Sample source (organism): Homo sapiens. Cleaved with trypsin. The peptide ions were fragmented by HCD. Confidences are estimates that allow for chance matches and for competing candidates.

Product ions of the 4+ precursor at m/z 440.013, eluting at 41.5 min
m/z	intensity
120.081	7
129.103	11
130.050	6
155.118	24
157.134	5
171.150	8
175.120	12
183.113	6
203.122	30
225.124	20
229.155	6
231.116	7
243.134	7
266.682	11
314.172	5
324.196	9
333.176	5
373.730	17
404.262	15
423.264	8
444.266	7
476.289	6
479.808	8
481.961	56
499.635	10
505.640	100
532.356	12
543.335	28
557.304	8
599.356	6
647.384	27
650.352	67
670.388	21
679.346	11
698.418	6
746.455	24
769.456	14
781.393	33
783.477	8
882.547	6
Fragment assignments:
* 175.12 = y1
* 404.26 = y3
* 532.36 = y4
* 266.68 = y4++
* 647.38 = y5
* 324.20 = y5++
* 746.46 = y6
* 373.73 = y6++
* 423.26 = y7++
* 479.81 = y8++
* 444.27 = y11+++
* 481.96 = y12+++
* 505.64 = y13+++
* 543.34 = y14+++
* 130.05 = b1
* 243.13 = b2
* 314.17 = b3
* 670.39 = b6
* 225.12 = b2-H2O
Putative peptide: [Acetyl]-SLALRSELVVDKTKR
Est. probability: 0.99
Runners-up: none found
Elemental formula: C76H137N23O24
Matched intensity: 58%
Cleavages seen: 12 of 14
From protein: Centrin-3 (CETN3, O15182)
Protein positions: 2-16
Measured neutral mass: 1756.023 Da